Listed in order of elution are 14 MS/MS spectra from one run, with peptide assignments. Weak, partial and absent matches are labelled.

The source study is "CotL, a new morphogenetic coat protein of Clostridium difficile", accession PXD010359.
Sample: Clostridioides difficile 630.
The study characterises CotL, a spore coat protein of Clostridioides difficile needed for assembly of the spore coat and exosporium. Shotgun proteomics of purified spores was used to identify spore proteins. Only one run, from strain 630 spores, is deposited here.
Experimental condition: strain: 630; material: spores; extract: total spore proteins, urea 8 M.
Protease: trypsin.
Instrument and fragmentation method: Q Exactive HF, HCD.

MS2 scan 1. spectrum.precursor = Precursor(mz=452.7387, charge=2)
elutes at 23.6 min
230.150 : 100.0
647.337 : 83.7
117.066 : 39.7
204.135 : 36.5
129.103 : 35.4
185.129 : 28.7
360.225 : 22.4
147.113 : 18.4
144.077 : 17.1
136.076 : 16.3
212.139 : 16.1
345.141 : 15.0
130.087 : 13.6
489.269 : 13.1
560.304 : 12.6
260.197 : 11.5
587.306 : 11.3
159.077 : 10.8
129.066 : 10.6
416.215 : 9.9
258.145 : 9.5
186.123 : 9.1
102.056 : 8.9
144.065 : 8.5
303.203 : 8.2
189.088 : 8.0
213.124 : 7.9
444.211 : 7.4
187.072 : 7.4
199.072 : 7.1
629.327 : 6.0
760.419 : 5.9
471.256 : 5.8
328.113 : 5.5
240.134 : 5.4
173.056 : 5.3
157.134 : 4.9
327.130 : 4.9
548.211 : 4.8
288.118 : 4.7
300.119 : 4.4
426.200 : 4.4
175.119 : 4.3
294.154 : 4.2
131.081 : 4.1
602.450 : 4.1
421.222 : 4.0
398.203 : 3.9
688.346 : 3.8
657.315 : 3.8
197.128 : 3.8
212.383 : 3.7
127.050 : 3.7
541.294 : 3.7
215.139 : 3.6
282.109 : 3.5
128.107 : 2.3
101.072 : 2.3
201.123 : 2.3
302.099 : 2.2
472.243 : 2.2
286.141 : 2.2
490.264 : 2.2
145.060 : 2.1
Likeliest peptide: [+57.0215]-SLSAEGVGK (90%)
Error: -3.7 ppm | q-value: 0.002 | Protein match: Phosphomethylpyrimidine synthase (thiC, Q186R0) | Position in protein: 52-60
Ions assigned: a2 = 230.150; y7 = 647.337; a1 = 117.066; y2 = 204.135; y1-H2O = 129.103; y4 = 360.225; y1 = 147.113; int. SAEG = 345.141; y1-NH3 = 130.087; y5 = 489.269; y6 = 560.304; int. SA = 159.077; b4 = 416.215; b2 = 258.145; y2-H2O = 186.123; Imm-E = 102.056; y3 = 303.203; int. EG = 187.072; y7-H2O = 629.327; y8 = 760.419; y5-H2O = 471.256; b2-H2O = 240.134; int. SAE = 288.118; int. SA-CO = 131.081; b4-H2O = 398.203; int. LS = 201.123; y5-NH3 = 472.243; int. EGV = 286.141; b1 = 145.060

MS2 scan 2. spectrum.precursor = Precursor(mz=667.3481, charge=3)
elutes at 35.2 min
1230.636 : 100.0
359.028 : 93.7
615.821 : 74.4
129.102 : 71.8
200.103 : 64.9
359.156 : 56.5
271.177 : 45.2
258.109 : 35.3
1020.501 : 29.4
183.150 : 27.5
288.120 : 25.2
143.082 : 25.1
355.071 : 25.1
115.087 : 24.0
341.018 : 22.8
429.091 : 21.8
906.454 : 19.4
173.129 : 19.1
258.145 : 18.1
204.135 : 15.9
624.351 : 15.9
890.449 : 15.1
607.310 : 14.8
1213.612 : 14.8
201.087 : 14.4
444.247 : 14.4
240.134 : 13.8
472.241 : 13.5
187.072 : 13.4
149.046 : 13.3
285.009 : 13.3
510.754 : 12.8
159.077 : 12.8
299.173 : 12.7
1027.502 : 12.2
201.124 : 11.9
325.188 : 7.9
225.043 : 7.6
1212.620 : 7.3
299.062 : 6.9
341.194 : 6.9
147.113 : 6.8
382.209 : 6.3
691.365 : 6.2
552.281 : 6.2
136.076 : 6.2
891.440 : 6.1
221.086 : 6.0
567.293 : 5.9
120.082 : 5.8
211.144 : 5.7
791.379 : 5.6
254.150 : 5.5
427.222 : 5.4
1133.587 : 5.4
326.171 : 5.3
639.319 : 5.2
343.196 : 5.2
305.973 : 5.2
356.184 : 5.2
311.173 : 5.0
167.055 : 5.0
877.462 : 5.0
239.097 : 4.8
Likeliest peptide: AAGVTGEAIPINGGTNHVH[+57.0215]K (70%)
Ions assigned: y11 = 1230.636; y11²⁺ = 615.821; y1-H2O = 129.102; b3 = 200.103; int. TGEA = 359.156; a4 = 271.177; int. GEA = 258.109; y9 = 1020.501; int. TGE = 288.120; b2 = 143.082; a2 = 115.087; y8 = 906.454; int. GVT = 258.145; y11-NH3²⁺ = 607.310; y11-NH3 = 1213.612; int. GVT-H2O = 240.134; y9²⁺ = 510.754; b4 = 299.173; int. PIN = 325.188; y11-H2O = 1212.620; y2 = 341.194; y1 = 147.113; b5-H2O = 382.209; y5 = 691.365; y10²⁺ = 567.293; y10 = 1133.587

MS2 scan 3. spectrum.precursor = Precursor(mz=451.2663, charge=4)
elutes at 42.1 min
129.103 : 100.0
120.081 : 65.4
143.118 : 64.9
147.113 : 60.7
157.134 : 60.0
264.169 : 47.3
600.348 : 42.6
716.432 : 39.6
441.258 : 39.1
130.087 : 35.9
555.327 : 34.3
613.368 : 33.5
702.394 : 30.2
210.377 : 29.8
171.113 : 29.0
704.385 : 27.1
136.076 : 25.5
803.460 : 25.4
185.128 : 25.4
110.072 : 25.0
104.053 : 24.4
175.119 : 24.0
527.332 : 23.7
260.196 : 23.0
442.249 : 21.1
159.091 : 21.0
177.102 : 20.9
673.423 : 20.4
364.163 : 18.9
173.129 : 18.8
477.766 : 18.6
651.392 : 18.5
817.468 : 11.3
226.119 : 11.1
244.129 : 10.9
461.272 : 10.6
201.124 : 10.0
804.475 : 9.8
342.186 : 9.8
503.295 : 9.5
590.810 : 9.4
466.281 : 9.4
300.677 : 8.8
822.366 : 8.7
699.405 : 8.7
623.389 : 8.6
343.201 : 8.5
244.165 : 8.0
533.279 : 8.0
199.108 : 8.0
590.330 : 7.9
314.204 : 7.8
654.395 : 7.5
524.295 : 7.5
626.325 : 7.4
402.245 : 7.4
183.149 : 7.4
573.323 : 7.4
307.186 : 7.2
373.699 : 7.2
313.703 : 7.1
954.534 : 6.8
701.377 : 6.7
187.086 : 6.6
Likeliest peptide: IDRGIVVDKTLQTNVK via the M+3 peak (90%)
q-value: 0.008 | Protein match: Oxidoreductase (CD630_16230, Q186H7) | Position in protein: 705-720
Ions assigned: y1-H2O = 129.103; y1 = 147.113; parent³⁺ = 600.348; y1-NH3 = 130.087; b5 = 555.327; y7 = 803.460; a5 = 527.332; b4 = 442.249; y4 = 461.272; a2 = 201.124; y8²⁺ = 466.281; y13-NH3²⁺ = 699.405; y3-NH3 = 343.201; b6 = 654.395; y10²⁺ = 573.323

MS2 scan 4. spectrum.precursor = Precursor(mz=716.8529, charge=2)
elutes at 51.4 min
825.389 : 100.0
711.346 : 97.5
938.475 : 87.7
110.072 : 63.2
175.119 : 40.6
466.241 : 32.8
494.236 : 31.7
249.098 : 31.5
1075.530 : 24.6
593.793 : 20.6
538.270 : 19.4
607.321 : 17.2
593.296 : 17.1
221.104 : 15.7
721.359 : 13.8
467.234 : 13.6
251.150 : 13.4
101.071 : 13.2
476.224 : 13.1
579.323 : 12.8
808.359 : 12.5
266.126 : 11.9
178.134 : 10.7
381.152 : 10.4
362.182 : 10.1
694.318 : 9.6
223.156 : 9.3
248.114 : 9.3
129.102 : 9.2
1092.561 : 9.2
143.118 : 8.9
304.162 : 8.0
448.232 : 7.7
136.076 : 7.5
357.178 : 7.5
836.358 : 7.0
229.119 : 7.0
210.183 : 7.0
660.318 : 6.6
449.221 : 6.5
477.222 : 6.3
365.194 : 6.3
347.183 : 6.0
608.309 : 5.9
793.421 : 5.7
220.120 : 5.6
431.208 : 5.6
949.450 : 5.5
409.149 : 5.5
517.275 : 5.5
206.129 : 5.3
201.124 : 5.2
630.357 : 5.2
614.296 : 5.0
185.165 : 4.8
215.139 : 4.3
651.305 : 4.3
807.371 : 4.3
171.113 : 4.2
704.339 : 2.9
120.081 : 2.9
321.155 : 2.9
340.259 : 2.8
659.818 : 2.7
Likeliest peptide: LDQHLNPFYER via the M+1 peak (99%)
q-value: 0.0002
Ions assigned: y6 = 825.389; y5 = 711.346; y7 = 938.475; Imm-H = 110.072; y1 = 175.119; a4 = 466.241; b4 = 494.236; y8 = 1075.530; y9-H2O²⁺ isotope = 593.793; y8²⁺ = 538.270; b5 = 607.321; y9-H2O²⁺ = 593.296; b6 = 721.359; int. HL = 251.150; Imm-Q = 101.071; b4-H2O = 476.224; a5 = 579.323; y6-NH3 = 808.359; int. QH = 266.126; int. DQH = 381.152; y5-NH3 = 694.318; int. HL-CO = 223.156; y2 = 304.162; Imm-Y = 136.076; b3 = 357.178; b2 = 229.119; y10²⁺ isotope = 660.318; int. HLN = 365.194; a2 = 201.124; y4 = 614.296; y10-NH3²⁺ = 651.305; b6-NH3 = 704.339; Imm-F = 120.081; y10²⁺ = 659.818

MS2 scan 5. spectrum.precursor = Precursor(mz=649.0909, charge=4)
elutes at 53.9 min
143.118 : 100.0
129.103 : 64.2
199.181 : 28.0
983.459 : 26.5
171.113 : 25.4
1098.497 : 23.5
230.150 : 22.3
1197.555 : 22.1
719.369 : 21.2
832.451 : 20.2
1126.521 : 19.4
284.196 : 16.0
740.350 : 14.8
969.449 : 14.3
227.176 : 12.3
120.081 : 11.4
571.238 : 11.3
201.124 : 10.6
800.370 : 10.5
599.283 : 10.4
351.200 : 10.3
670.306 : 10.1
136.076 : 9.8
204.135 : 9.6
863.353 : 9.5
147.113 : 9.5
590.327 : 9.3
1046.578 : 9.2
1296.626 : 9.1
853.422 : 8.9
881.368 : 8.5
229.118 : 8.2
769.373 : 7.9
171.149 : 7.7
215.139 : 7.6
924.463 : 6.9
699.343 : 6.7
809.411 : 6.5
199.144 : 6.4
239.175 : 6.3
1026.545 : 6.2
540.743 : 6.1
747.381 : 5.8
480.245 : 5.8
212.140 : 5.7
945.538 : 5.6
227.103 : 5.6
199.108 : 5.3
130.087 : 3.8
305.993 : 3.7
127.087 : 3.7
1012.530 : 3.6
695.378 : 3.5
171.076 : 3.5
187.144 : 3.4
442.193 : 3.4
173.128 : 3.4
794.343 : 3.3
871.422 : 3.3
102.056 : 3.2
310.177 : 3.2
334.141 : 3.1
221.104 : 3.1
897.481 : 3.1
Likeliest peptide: GIIITKPESQEVVVEC[+57.0215]NSKEFGK via the M+2 peak (99%)
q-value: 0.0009 | Protein match: Ion-translocating oxidoreductase complex subunit B (rnfB, Q18B01) | Position in protein: 184-206
Ions assigned: a2 = 143.118; y1-H2O = 129.103; int. II-CO = 199.181; y17²⁺ = 983.459; b2 = 171.113; y9 = 1098.497; int. TK = 230.150; y10 = 1197.555; b3 = 284.196; y8 = 969.449; int. II = 227.176; Imm-F = 120.081; int. PESQE = 571.238; int. EV-CO = 201.124; y10²⁺ = 599.283; y3 = 351.200; int. PESQEV = 670.306; y2 = 204.135; y1 = 147.113; y5-H2O = 590.327; y11 = 1296.626; int. EV = 229.118; int. VV-CO = 171.149; int. IT = 215.139; y7 = 809.411; int. VV = 199.144; y9-H2O²⁺ = 540.743; y4 = 480.245; int. TK-H2O = 212.140; int. PE = 227.103; int. PE-CO = 199.108; y1-NH3 = 130.087; y6 = 695.378; int. IT-CO = 187.144; int. PESQ = 442.193; Imm-E = 102.056; int. EFG = 334.141

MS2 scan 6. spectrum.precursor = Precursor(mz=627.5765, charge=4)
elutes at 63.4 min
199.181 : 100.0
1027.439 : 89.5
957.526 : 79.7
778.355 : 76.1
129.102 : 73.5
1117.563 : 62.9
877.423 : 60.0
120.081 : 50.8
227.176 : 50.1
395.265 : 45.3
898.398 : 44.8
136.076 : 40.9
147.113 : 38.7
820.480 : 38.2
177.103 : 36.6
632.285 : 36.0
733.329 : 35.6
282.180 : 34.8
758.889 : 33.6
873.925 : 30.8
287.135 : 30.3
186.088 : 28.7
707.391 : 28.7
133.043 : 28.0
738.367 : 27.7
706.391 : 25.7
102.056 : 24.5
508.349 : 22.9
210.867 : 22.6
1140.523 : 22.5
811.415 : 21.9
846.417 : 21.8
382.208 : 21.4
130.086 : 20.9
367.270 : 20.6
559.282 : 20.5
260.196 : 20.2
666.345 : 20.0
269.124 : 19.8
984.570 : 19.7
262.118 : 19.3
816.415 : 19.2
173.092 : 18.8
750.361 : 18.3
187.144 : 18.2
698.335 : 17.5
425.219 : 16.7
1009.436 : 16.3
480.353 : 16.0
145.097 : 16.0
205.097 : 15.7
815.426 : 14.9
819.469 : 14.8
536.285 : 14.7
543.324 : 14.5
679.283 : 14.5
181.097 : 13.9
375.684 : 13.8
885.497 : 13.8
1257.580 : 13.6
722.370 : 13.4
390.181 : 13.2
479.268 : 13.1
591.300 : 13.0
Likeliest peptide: VKGFGC[+57.0215]EVIGQTIC[+57.0215]PDDKEIIK via the M+1 peak (90%)
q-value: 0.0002 | Protein match: Molybdopterin molybdenumtransferase (CD630_20690, Q188D6) | Position in protein: 198-219
Ions assigned: y8 = 957.526; b7 = 778.355; y1-H2O = 129.102; y9 = 1117.563; b8 = 877.423; Imm-F = 120.081; y1 = 147.113; b6-NH3 = 632.285; y13²⁺ = 758.889; int. GQT = 287.135; Imm-C(cam) = 133.043; Imm-E = 102.056; y1-NH3 = 130.086; y9²⁺ = 559.282; y2 = 260.196; y11²⁺ = 666.345; int. GQT-H2O = 269.124; int. GFG = 262.118; a7 = 750.361; y3²⁺ = 187.144; int. PDDKEI = 698.335; y14²⁺ = 815.426; y8²⁺ = 479.268

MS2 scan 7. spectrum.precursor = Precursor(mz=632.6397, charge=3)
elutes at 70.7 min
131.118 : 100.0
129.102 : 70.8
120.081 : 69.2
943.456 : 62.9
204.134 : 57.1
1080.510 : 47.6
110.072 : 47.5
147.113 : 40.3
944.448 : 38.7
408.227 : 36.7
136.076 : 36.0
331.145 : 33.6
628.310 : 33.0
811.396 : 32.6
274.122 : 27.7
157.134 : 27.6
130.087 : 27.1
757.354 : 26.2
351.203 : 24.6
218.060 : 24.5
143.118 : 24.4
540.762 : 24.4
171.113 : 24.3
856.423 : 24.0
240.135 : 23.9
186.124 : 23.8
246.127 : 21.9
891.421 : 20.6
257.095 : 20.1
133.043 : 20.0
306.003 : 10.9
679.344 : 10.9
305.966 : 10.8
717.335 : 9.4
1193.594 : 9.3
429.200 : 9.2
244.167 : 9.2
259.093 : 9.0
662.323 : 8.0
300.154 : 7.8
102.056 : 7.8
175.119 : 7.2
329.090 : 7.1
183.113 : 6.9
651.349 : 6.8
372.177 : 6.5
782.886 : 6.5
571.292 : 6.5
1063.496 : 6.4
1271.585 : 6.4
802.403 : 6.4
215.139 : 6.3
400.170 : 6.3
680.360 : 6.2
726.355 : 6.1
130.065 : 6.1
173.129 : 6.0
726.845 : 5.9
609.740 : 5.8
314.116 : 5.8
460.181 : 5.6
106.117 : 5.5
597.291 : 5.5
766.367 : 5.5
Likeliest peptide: LC[+57.0215]GLEELHSVEGYGFGK via the M+1 peak (99%)
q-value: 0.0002 | Protein match: Sporulation protein (CD630_27170, Q183F0) | Position in protein: 278-294
Ions assigned: y1-H2O = 129.102; Imm-F = 120.081; y9 = 943.456; y2 = 204.134; y10 = 1080.510; Imm-H = 110.072; y1 = 147.113; y4 = 408.227; Imm-Y = 136.076; b3 = 331.145; y6 = 628.310; y15²⁺ = 811.396; b2 = 274.122; y1-NH3 = 130.087; y7 = 757.354; y3 = 351.203; int. C[+57.0215]G = 218.060; int. GL-CO = 143.118; y10²⁺ = 540.762; int. GL = 171.113; y8 = 856.423; y2-H2O = 186.124; a2 = 246.127; y16²⁺ = 891.421; Imm-C(cam) = 133.043; y13-H2O²⁺ = 717.335; y11 = 1193.594; int. GLEE = 429.200; int. EE = 259.093; int. GLE = 300.154; Imm-E = 102.056; int. LEE = 372.177; y14²⁺ = 782.886; y5 = 571.292; y10-NH3 = 1063.496; y15-H2O²⁺ = 802.403; y13²⁺ = 726.355; y11²⁺ = 597.291

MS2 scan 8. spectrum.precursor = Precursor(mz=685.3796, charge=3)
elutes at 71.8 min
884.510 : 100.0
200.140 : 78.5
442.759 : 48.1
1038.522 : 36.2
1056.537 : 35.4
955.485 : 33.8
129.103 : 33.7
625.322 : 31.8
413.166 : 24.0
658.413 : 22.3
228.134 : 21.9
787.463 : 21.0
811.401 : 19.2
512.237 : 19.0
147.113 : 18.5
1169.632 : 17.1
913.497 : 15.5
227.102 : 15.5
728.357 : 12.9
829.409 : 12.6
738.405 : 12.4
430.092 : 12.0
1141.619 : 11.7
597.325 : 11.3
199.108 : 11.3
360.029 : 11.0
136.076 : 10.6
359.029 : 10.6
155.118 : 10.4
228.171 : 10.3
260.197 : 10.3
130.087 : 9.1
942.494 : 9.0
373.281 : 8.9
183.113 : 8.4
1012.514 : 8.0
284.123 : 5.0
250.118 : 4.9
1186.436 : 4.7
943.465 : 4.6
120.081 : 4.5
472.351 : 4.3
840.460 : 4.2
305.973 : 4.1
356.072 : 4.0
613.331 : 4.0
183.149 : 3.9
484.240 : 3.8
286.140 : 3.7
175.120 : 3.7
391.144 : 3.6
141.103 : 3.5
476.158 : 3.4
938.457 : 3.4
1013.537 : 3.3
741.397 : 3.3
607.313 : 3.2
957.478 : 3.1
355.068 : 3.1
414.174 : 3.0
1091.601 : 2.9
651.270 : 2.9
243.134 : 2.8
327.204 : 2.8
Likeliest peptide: NIVEREVDTLPEGEVLIK via the M+1 peak (99%)
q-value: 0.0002 | Protein match: Zinc-binding dehydrogenase (CD630_28430, Q183S7) | Position in protein: 20-37
Ions assigned: y8 = 884.510; a2 = 200.140; y8²⁺ = 442.759; b9-H2O = 1038.522; b9 = 1056.537; b8 = 955.485; y1-H2O = 129.103; b11-NH3²⁺ = 625.322; int. PEGE = 413.166; y6 = 658.413; b2 = 228.134; y7 = 787.463; int. PEGEV = 512.237; y1 = 147.113; b10 = 1169.632; y16²⁺ = 913.497; int. PE = 227.102; a10 = 1141.619; int. PE-CO = 199.108; y2 = 260.197; y1-NH3 = 130.087; y3 = 373.281; int. PEG = 284.123; y4 = 472.351; b7 = 840.460; int. GEV = 286.140; b8-NH3 = 938.457; b6 = 741.397; b3 = 327.204

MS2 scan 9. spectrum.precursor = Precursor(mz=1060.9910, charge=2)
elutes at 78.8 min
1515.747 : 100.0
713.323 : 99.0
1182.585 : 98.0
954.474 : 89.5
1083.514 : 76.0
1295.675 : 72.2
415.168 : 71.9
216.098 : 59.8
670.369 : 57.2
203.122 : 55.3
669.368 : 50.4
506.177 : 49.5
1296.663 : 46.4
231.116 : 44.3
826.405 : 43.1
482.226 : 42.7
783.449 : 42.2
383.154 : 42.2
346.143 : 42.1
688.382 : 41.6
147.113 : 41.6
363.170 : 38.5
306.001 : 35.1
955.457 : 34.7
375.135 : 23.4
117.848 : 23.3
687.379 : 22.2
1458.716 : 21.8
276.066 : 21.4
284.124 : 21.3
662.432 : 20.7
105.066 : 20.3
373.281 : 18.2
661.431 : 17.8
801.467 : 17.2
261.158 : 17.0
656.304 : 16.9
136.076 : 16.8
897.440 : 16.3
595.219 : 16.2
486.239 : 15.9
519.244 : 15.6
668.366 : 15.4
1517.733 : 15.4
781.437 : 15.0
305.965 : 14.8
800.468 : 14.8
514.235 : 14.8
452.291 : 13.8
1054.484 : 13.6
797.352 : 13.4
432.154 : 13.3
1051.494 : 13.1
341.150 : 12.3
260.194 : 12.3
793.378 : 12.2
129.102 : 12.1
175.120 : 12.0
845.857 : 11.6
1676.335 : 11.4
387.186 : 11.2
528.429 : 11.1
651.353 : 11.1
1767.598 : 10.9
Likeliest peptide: MVDC[+57.0215]VGYIVEGALGHEEGGK via the M+1 peak (99%)
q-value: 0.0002 | Protein match: Stage IV sporulation protein A (spoIVA, Q182W3) | Position in protein: 94-113
Ions assigned: y15 = 1515.747; y7 = 713.323; y12 = 1182.585; y10 = 954.474; y11 = 1083.514; y13 = 1295.675; a2 = 203.122; b4 = 506.177; b2 = 231.116; y8 = 826.405; b3 = 346.143; y1 = 147.113; int. VDC[+57.0215] = 375.135; y14 = 1458.716; int. DC[+57.0215] = 276.066; y3 = 261.158; y6 = 656.304; Imm-Y = 136.076; y9 = 897.440; y5 = 519.244; int. DC[+57.0215]VG = 432.154; parent-H2O²⁺ = 1051.494; y1-H2O = 129.102

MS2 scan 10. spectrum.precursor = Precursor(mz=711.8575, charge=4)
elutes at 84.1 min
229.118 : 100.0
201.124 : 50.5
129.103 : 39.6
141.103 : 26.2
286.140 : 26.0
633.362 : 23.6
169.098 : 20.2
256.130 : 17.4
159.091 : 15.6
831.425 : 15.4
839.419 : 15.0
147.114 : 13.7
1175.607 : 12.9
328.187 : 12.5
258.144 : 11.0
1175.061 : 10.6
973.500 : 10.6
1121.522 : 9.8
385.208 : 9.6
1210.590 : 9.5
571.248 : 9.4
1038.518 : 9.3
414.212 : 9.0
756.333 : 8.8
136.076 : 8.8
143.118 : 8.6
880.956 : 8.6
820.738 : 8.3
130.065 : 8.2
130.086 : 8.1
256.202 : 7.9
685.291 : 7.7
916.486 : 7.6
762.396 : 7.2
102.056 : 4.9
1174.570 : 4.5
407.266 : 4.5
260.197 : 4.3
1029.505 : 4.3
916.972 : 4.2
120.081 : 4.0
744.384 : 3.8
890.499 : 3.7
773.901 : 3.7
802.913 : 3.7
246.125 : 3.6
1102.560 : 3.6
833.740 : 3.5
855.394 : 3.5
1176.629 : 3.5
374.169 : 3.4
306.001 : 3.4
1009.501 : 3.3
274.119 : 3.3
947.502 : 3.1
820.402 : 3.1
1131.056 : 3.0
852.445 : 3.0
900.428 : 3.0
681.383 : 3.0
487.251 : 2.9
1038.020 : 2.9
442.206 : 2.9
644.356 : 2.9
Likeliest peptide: unassigned

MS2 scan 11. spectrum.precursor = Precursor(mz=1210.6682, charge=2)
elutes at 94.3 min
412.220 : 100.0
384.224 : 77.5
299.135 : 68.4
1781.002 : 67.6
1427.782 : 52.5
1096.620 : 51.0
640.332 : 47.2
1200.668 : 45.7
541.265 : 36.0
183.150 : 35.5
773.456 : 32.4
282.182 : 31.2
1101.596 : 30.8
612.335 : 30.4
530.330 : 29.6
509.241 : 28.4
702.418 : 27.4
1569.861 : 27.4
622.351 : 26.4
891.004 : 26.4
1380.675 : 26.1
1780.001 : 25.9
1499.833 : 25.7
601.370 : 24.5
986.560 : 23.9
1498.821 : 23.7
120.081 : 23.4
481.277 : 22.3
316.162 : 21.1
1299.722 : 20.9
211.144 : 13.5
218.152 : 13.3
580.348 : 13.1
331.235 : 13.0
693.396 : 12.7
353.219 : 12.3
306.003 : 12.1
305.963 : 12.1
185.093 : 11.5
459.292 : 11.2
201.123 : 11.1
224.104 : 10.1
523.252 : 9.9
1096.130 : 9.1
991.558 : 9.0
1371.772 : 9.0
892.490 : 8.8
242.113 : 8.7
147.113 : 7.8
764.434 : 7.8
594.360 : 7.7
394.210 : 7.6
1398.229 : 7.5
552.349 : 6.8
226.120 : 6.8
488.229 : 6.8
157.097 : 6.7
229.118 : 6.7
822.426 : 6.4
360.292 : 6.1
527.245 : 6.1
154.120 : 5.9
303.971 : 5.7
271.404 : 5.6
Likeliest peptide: EVPSGGLPIAAGAVVDNVATAAQIAK via the M+1 peak (99%)
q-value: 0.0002 | Protein match: Ion-translocating oxidoreductase complex subunit C (rnfC, Q18AZ5) | Position in protein: 249-274
Ions assigned: int. PSGGL = 412.220; int. AAQI = 384.224; int. PSGG = 299.135; y19 isotope = 1781.002; y15 = 1427.782; b7 = 640.332; y12 = 1200.668; y8 = 773.456; int. PIA = 282.182; y11 = 1101.596; a7 = 612.335; y5 = 530.330; b6-H2O = 509.241; y7 = 702.418; y17 = 1569.861; y19 = 1780.001; y16 isotope = 1499.833; y6 = 601.370; y10 = 986.560; y16 = 1498.821; int. PIAAGA = 481.277; y13 = 1299.722; y2 = 218.152; y3 = 331.235; int. PIAA = 353.219; y4 = 459.292; a2 = 201.123; int. PSG-H2O = 224.104; int. PSG = 242.113; y1 = 147.113; b2 = 229.118; b6 = 527.245

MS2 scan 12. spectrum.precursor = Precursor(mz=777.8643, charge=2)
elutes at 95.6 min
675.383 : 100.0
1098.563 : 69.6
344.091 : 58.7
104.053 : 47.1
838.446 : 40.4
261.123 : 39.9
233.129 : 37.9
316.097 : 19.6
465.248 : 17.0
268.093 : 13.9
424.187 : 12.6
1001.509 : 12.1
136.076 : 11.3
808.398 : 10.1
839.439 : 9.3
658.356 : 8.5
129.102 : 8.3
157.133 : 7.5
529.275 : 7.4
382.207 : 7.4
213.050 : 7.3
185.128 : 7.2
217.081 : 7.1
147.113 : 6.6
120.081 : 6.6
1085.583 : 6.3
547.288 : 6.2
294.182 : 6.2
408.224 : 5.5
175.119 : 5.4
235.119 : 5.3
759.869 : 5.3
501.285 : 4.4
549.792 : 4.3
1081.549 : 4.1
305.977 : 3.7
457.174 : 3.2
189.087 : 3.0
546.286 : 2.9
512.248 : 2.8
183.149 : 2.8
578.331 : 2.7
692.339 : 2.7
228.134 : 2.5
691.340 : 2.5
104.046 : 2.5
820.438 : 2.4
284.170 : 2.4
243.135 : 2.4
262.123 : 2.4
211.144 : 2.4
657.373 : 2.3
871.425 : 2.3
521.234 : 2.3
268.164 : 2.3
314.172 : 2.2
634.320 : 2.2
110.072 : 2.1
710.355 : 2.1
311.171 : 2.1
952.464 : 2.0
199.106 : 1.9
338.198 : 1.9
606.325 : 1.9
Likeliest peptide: DN[-17.0265]MIPYYPLGNFK (75%)
Ions assigned: y6 = 675.383; y9 = 1098.563; b3 = 344.091; Imm-M = 104.053; y7 = 838.446; int. PY = 261.123; int. PY-CO = 233.129; a3 = 316.097; y4 = 465.248; int. PYY = 424.187; y8 = 1001.509; Imm-Y = 136.076; y6-NH3 = 658.356; y1-H2O = 129.102; int. PLGNF = 529.275; int. PLGN = 382.207; b2 = 213.050; y1 = 147.113; Imm-F = 120.081; y2 = 294.182; y3 = 408.224; b4 = 457.174; int. IP-CO = 183.149; y5 = 578.331; int. IP = 211.144; int. PLG = 268.164; int. PYYPL = 634.320; y6²⁺ = 338.198; y10²⁺ = 606.325

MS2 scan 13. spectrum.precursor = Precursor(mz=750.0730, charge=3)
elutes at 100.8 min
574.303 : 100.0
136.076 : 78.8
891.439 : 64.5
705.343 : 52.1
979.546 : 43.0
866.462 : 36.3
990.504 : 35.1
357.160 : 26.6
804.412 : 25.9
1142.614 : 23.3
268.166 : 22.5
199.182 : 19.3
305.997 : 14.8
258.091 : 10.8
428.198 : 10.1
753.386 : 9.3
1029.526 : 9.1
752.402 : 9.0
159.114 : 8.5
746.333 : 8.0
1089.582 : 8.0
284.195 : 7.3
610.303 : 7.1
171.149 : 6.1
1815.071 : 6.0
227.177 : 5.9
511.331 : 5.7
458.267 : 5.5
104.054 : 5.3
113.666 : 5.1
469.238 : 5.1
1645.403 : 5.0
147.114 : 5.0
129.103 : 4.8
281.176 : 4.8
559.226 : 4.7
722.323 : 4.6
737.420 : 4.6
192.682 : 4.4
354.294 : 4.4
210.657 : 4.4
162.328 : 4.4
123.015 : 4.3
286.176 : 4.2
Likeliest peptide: ILGINP[+15.9949]EELYVVSVMPC[+57.0215]VAK via the M+1 peak (90%)
Protein match: Iron-only hydrogenase, catalytic subunit HymC-like (CD630_34070, Q180Q5) | Position in protein: 344-363
Ions assigned: y5 = 574.303; Imm-Y = 136.076; y8 = 891.439; y6 = 705.343; y9 = 990.504; int. PC[+57.0215]V = 357.160; y7 = 804.412; int. VVS-H2O = 268.166; a2 = 199.182; int. PC[+57.0215] = 258.091; int. PC[+57.0215]VA = 428.198; y3²⁺ = 159.114; y10 = 1089.582; b3 = 284.195; b2 = 227.177; b5 = 511.331; Imm-M = 104.054; y1 = 147.114; y1-H2O = 129.103; int. VVS = 286.176

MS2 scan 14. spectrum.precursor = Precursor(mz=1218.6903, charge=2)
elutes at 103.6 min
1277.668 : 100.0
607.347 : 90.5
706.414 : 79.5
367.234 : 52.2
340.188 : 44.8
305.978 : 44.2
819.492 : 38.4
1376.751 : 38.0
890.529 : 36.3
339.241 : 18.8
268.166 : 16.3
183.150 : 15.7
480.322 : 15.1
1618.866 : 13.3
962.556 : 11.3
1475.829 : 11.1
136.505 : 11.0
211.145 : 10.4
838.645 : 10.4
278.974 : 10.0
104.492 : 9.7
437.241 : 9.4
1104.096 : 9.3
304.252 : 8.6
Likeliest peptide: [+26.0157]-IAEPIGVIAAVVPTTNPTSTAIFK (40%)
Ions assigned: y12 = 1277.668; b6 = 607.347; b7 = 706.414; int. PIGV = 367.234; b3 = 340.188; b8 = 819.492; y13 = 1376.751; b9 = 890.529; int. PIG = 268.166; a2 = 183.150; int. PIGVI = 480.322; y14 = 1475.829; b2 = 211.145; b4 = 437.241